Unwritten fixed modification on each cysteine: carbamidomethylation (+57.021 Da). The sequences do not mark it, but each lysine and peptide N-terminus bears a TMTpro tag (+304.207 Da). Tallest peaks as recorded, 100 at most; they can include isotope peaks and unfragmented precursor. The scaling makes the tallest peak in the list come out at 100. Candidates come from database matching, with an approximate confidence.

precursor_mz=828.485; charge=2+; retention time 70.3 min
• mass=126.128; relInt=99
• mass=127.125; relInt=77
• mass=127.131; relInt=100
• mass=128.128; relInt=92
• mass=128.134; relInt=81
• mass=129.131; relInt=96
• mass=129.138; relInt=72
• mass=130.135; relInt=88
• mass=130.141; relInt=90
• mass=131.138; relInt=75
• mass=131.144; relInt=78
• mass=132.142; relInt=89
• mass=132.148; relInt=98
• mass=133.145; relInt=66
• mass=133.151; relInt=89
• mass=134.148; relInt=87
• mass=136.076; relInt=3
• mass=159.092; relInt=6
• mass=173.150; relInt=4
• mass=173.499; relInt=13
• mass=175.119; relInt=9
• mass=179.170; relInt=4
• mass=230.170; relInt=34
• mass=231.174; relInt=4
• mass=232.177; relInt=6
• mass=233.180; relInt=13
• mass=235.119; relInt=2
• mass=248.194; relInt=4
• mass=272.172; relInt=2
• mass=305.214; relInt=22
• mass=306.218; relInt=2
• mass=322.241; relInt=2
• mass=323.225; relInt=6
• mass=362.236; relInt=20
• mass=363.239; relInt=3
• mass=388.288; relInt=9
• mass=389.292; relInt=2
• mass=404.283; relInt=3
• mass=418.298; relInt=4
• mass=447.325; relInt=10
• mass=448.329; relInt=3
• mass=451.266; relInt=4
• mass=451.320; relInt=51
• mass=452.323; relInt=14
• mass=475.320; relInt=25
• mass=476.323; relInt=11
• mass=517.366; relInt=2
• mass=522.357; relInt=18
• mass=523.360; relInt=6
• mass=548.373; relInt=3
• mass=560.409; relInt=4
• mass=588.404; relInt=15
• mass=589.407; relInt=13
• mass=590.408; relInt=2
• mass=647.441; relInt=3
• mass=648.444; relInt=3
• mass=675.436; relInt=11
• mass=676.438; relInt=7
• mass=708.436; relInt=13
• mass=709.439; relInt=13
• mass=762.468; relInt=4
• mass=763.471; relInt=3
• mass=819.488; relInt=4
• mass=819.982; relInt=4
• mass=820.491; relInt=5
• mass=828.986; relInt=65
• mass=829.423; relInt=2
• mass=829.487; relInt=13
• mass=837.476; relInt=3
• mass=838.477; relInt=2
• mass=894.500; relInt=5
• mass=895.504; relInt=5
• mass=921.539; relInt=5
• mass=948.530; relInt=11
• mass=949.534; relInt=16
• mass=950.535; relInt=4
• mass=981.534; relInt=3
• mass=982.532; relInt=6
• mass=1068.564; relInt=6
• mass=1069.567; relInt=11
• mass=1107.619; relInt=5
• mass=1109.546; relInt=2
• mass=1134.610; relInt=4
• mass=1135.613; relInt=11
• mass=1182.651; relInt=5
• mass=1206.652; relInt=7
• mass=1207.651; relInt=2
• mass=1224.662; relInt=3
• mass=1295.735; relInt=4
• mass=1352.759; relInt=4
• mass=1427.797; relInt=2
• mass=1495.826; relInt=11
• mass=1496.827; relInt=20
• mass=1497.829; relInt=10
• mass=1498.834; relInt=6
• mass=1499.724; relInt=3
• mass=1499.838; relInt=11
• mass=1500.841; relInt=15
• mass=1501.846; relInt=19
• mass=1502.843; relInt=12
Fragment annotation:
* 451.320 = y1
* 522.357 = y2
* 708.436 = y3
* 837.476 = y4
* 894.500 = y5
* 981.534 = y6
* 1068.564 = y7
* 362.236 = b1
* 475.320 = b2
* 588.404 = b3
* 675.436 = b4
* 762.468 = b5
* 819.488 = b6
* 948.530 = b7
* 1134.610 = b8
* 447.325 = a2
* 560.409 = a3
* 647.441 = a4
* 159.092 = imm(W)
* 305.214 = intact tag
* 126.128 = tag reporter
* 127.125 = tag reporter
* 127.131 = tag reporter
* 128.128 = tag reporter
* 128.134 = tag reporter
* 129.131 = tag reporter
* 129.138 = tag reporter
* 130.135 = tag reporter
* 130.141 = tag reporter
* 131.138 = tag reporter
* 131.144 = tag reporter
* 132.142 = tag reporter
* 132.148 = tag reporter
* 133.145 = tag reporter
* 133.151 = tag reporter
* 134.148 = tag reporter
* 306.218 = intact tag iso1
* 363.239 = b1 iso1
* 448.329 = a2 iso1
* 452.323 = y1 iso1
* 476.323 = b2 iso1
* 523.360 = y2 iso1
* 676.438 = b4 iso1
* 763.471 = b5 iso1
* 838.477 = y4 iso1
* 895.504 = y5 iso1
Leading candidate: GLLSSGEWAK
Assignment confidence: confident, 99%
Intensity explained: 79%
Backbone bonds with an ion: 9 of 9
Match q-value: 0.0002
Species: Rattus norvegicus
Precursor neutral mass: 1654.955 Da
Residues whose order the peaks leave open: none

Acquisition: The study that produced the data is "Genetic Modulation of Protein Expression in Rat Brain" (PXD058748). Source species: Rattus norvegicus. The sample: material: whole brain. The proteins had been digested by trypsin. Instrument = Orbitrap Fusion; fragmentation = HCD.